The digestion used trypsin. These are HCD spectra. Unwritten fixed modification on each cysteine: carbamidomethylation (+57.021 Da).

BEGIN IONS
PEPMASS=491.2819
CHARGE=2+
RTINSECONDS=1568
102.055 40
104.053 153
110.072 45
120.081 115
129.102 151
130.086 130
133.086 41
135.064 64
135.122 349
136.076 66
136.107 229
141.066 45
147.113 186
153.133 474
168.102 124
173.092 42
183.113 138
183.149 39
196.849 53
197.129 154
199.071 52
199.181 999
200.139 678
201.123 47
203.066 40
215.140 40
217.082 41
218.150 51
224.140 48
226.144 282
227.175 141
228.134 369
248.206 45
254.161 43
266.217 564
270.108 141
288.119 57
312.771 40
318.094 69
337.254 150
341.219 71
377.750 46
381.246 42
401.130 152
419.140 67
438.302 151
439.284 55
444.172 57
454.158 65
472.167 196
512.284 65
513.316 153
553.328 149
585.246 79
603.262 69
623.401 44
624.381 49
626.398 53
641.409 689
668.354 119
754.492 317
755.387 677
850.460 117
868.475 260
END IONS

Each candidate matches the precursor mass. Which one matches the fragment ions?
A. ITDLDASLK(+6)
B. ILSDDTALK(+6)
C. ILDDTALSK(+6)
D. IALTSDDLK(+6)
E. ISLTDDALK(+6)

ILSDDTALK(+6) (B).

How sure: 0.99
Peaks accounted for: a2 at 199.181; y7 at 755.387; y2 at 266.217; y1 at 153.133; y1-H2O at 135.122; y8 at 868.475; y1-NH3 at 136.107; y4 at 438.302; y3 at 337.254; y5 at 553.328; b2 at 227.175; internal DTA-H2O at 270.108; y6 at 668.354; y8-H2O at 850.460; internal SDD at 318.094; internal SDDT at 419.140; internal DTA at 288.119; y2-H2O at 248.206